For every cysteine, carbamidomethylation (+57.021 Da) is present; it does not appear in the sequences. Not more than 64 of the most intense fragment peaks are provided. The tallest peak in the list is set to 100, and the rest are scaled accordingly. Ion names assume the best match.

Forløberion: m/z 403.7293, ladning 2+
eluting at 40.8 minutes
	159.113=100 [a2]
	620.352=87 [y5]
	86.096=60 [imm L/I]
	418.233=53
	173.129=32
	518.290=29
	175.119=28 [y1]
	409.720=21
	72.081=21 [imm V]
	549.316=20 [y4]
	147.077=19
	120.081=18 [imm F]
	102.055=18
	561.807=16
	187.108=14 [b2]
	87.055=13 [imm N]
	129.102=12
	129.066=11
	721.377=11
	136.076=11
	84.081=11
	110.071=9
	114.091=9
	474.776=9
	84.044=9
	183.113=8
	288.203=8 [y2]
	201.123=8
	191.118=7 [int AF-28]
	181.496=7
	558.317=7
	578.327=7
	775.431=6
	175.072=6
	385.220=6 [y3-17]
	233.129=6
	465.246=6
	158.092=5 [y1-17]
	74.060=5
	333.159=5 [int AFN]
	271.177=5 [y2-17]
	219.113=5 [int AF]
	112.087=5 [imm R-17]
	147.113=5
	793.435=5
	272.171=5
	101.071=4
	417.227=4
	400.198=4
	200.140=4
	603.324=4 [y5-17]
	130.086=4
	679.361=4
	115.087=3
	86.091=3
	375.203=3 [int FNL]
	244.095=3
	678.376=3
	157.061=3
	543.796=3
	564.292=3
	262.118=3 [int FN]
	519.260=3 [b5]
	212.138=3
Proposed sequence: SVAFNLR, 95%
Modified residues: none
Formula: C36H59N11O10
Theoretical neutral mass: 805.4446 Da
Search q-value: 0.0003
Source protein: Uncharacterized protein (TGME49_216210, S8ETA5)
Species: Toxoplasma gondii
Observed mass: 805.444 Da
Order taken from the database: S1-V2, F4-N5

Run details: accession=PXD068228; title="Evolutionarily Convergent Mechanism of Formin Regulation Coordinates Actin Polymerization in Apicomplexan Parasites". The sample comes from Toxoplasma gondii ME49. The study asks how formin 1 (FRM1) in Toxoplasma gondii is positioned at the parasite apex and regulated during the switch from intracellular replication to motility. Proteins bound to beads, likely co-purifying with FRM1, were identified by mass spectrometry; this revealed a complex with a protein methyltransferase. The sample: strain: ME49; extract: in-gel tryptic digest. Proteolysis was carried out with trypsin. The mass spectrometer used for acquisition was Orbitrap Eclipse.